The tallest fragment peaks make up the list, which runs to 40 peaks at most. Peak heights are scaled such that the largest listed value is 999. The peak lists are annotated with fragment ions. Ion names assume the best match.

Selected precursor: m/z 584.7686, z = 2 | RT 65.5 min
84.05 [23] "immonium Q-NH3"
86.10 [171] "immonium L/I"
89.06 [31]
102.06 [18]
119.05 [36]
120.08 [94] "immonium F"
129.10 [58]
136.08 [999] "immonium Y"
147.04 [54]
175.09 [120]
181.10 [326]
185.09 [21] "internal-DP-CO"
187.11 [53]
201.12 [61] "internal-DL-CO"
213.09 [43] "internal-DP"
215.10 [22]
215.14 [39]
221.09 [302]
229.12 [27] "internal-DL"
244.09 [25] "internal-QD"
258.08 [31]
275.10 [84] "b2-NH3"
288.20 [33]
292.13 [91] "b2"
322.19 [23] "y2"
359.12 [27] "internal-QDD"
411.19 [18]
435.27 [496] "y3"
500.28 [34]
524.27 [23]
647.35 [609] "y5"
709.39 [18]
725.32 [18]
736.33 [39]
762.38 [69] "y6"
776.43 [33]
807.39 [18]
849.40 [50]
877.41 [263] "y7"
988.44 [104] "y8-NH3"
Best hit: YQDDPDLRF (99%)
Molecular formula: C52H73N13O18
Precursor mass error: +2.6 ppm
Taxon: Homo sapiens
Measured neutral mass: 1167.523 Da

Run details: The sample originates from Homo sapiens. The peptides under study were measured in the absence of a protease digestion step. Measurements were performed with orbitrap as the instrument.